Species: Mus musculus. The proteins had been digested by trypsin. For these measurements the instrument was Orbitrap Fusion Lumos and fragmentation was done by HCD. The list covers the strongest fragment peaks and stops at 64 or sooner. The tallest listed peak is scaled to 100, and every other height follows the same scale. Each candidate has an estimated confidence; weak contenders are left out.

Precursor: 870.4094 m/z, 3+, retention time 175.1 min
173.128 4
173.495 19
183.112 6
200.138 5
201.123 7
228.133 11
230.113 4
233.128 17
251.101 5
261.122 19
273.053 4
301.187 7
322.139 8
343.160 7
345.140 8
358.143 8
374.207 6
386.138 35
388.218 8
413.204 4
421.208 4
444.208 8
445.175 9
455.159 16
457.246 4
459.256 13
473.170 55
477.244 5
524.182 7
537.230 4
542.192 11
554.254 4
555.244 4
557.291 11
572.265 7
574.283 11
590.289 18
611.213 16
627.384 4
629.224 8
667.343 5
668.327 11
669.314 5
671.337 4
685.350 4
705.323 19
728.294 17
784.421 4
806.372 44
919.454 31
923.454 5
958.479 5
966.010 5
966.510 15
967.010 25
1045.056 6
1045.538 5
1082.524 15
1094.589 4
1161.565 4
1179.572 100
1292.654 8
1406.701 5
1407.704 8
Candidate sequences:
  C[Pyro-carbamidomethyl]ELSSSVQTDINLPYLTMDASGPK | moderate
Precursor neutral mass: 2608.206 Da
Peak annotations:
mz,ion
301.19,y3
388.22,y4
459.26,y5
574.28,y6
705.32,y7
806.37,y8
919.45,y9
1082.52,y10
1179.57,y11
590.29,y11++
1292.65,y12
1406.70,y13
273.05,b2
386.14,b3
473.17,b4
1161.57,y11-H2O
923.45,y17-H2O++
455.16,b4-H2O
542.19,b5-H2O
629.22,b6-H2O
728.29,b7-H2O
358.14,a3
445.18,a4
173.13,internal LS-CO
183.11,internal LS-H2O
200.14,internal VQ-CO
201.12,internal LS
228.13,internal VQ
230.11,internal QT
233.13,internal PY-CO
261.12,internal PY
343.16,internal DIN
345.14,internal QTD
374.21,internal LPY
444.21,internal VQTD
1407.70,y13 13C